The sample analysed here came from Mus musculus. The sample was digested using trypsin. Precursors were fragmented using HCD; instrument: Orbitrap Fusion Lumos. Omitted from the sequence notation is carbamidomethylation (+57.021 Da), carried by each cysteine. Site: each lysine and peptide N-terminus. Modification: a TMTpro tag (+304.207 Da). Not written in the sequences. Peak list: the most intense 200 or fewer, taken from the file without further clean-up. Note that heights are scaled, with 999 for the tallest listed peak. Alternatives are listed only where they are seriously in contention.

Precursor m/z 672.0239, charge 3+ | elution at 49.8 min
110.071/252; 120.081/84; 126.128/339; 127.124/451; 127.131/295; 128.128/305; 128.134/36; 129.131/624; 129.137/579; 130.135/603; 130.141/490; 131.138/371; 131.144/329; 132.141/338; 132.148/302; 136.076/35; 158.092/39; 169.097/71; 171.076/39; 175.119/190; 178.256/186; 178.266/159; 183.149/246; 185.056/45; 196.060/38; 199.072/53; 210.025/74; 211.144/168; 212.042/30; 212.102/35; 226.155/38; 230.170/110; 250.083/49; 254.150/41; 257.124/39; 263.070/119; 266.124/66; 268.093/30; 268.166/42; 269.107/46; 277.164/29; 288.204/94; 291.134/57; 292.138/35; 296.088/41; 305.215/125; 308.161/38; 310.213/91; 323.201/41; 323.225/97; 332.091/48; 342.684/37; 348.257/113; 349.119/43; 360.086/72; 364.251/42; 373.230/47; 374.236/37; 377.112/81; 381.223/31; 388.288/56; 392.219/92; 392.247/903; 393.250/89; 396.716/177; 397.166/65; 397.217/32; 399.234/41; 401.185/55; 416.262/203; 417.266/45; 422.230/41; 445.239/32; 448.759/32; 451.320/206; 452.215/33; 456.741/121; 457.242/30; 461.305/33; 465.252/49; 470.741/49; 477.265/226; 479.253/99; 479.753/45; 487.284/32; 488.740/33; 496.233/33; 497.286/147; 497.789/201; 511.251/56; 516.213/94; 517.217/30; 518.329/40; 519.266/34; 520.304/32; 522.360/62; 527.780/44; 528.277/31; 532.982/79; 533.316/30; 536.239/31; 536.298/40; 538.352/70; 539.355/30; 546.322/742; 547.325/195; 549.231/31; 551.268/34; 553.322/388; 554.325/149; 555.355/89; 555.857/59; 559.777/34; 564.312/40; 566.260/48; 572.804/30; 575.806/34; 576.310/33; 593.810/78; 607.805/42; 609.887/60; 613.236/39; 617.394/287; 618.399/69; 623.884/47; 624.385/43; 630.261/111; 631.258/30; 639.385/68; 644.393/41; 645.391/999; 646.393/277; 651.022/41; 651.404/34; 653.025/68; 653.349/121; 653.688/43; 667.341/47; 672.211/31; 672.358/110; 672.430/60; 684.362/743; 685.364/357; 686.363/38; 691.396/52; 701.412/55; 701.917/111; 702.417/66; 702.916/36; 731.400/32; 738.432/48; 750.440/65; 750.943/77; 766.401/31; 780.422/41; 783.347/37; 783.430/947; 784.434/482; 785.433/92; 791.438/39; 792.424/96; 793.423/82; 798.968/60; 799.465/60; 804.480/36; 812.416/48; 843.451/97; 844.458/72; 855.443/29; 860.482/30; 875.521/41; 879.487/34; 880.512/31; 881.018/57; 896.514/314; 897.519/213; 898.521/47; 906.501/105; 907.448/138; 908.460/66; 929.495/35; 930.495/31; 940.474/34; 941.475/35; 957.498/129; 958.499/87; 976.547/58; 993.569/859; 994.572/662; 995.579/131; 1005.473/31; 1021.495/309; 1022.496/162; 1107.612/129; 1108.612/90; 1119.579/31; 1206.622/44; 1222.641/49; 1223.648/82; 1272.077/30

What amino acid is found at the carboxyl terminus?
Arginine, symbol R.

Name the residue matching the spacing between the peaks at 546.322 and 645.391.
A difference of 99.069 is observed; it matches valine (V), residue mass 99.068.

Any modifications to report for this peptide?
Yes. Present: oxidation on M5.

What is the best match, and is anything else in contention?
SPGVM[Oxidation]DNPLVMHQLR
Reliability: 99%

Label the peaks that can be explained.
110.07 imm. H, 126.13 reporter, 127.12 reporter, 127.13 reporter, 128.13 reporter, 128.13 reporter, 129.13 reporter, 129.14 reporter, 130.14 reporter, 130.14 reporter, 131.14 reporter, 131.14 reporter, 132.14 reporter, 132.15 reporter, 158.09 y1-NH3, 175.12 y1, 183.15 int PL-CO, 211.14 int PL, 212.10 int NP, 254.15 int PGV, 263.07 int M[Oxidation]D, 266.12 int HQ, 269.11 int MH, 277.16 y4^2, 288.20 y2, 305.22 whole tag, 310.21 int PLV, 342.68 y5^2, 364.25 a1, 377.11 int M[Oxidation]DN, 392.22 y6^2, 392.25 b1, 393.25 b1 isotope, 397.17 int MHQ, 399.23 y3-NH3, 401.19 int PGVM[Oxidation], 416.26 y3, 417.27 y3 isotope, 448.76 y7^2, 461.31 a2, 496.23 int VMHQ, 497.29 y8^2, 516.21 int PGVM[Oxidation]D, 517.22 int PGVM[Oxidation]D isotope, 518.33 a3, 536.30 y4-NH3, 546.32 b3, 547.33 b3 isotope, 553.32 y4, 554.33 y4 isotope, 617.39 a4, 618.40 a4 isotope, 630.26 int PGVM[Oxidation]DN, 645.39 b4, 646.39 b4 isotope, 667.34 y5-NH3, 684.36 y5, 685.36 y5 isotope, 686.36 y5 2nd isotope, 766.40 y6-NH3, 783.43 y6, 784.43 y6 isotope, 785.43 y6 2nd isotope, 792.42 b5, 793.42 b5 isotope, 843.45 b6-CH4SO, 844.46 b6-CH4SO isotope, 879.49 y7-NH3, 896.51 y7, 897.52 y7 isotope, 898.52 y7 2nd isotope, 907.45 b6, 957.50 b7-CH4SO, 958.50 b7-CH4SO isotope, 976.55 y8-NH3, 993.57 y8, 994.57 y8 isotope, 995.58 y8 2nd isotope, 1021.50 b7, 1022.50 b7 isotope, 1107.61 y9, 1108.61 y9 isotope, 1222.64 y10

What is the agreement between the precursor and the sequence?
The computed m/z is 672.0226; the error is therefore +1.9 ppm.